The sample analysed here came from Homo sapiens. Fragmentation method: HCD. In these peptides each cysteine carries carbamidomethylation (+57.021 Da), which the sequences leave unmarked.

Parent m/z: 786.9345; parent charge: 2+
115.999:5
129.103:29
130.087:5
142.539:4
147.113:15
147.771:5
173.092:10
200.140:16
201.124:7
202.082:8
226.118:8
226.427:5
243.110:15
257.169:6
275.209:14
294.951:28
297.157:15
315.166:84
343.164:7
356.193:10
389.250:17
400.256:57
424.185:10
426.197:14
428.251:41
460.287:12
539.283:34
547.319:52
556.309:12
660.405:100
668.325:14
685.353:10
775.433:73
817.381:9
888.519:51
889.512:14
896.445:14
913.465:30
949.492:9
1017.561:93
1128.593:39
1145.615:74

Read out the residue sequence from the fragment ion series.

Precursor m/z 786.9345, charge 2+, neutral mass 1571.854 Da.

Series: y; read from: C-terminus; start: water plus a proton (19.018):
y1 147.113: +128.095 = K
y2 275.209: +128.096 = K
y3 389.250: +114.041 = N
y4 460.287: +71.037 = A
y5 547.319: +87.032 = S
y6 660.405: +113.086 = L/I
y7 775.433: +115.028 = D
y8 888.519: +113.086 = L/I
y9 1017.561: +129.042 = E
y10 1145.615: +128.054 = Q
Remainder from the last y ion to MH+: 427.25 = an unresolved gap

Beginning at a proton (1.007), read the b ions from the N-terminus:
b2 201.124: +200.117 = tentatively L/I + S, or T + V, order unknown
b3 315.166: +114.042 = N
b4 428.251: +113.085 = L/I
b5 556.309: +128.058 = Q
b6 685.353: +129.044 = E
b8 913.465: +228.112 = tentatively D + L/I, or E + V, or M + P, order unknown

Result: <200.117>NLQELDLSANKK, incomplete where a mass is shown. L stands for leucine or isoleucine, which have the same mass.

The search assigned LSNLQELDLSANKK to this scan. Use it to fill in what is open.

Gap 200.117 -> LS (200.116)
Total: 1571.852 Da calculated, 1571.854 Da from the precursor.

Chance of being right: 0.99
Peak labels: 129.103 [y1-H2O], 130.087 [y1-NH3], 147.113 [y1], 201.124 [b2], 202.082 [int(SN)], 275.209 [y2], 297.157 [b3-H2O], 315.166 [b3], 356.193 [int(NLQ)], 389.250 [y3], 400.256 [a4], 428.251 [b4], 460.287 [y4], 539.283 [b5-NH3], 547.319 [y5], 556.309 [b5], 660.405 [y6], 668.325 [b6-NH3], 685.353 [b6], 775.433 [y7], 888.519 [y8], 896.445 [b8-NH3], 913.465 [b8], 1017.561 [y9], 1128.593 [y10-NH3], 1145.615 [y10]